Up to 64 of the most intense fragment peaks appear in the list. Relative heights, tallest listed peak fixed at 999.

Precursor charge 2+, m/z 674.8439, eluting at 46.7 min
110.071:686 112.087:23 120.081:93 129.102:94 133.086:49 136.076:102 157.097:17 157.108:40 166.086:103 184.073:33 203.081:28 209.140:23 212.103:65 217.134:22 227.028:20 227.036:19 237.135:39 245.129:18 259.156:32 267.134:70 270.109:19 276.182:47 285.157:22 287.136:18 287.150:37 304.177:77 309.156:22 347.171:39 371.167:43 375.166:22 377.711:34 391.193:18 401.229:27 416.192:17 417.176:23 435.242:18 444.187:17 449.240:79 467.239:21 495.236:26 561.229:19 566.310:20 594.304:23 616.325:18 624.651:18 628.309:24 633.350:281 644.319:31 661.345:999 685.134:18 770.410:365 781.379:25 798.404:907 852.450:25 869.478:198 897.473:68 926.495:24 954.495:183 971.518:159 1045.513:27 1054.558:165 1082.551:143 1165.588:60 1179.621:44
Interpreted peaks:
y1	166.086
y2	267.134
y9	1045.513
b2	304.177
b3	401.229
b5	661.345
b6	798.404
b7	897.473
b7++	449.240
b8	954.495
b9	1082.551
b2-NH3	287.150
b5-NH3	644.319
b6-NH3	781.379
b6-NH3++	391.193
b10-H2O	1165.588
a2	276.182
a5	633.350
a6	770.410
a7	869.478
a8	926.495
a9	1054.558
int(VG-CO)	129.102
int(VG)	157.097
int(HV-CO)	209.140
int(FP-CO)	217.134
int(HV)	237.135
int(FP)	245.129
int(VGQ)	285.157
int(GQT)	287.136
int(PPYH)	495.236
int(PPYHV)	594.304
immonium H	110.071
immonium R-NH3	112.087
immonium F	120.081
immonium Y	136.076
Match: RFPPYHVGQTF [99%]
Modifications: none | Chemical formula: C65H89N17O15 | Precursor mass error: +0.6 ppm | Intensity explained: 85% | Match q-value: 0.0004 | Precursor neutral mass: 1347.673 Da

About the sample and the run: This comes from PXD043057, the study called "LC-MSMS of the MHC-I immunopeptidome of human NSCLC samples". Sample: Homo sapiens. Sample conditions: material: lung tumor tissue; clinical group: non-small cell lung carcinoma; extract: MHC class I immunoprecipitation (W6/32), eluted peptides. Prep note: protease digestion skipped. The mass spectrometer used for acquisition was orbitrap.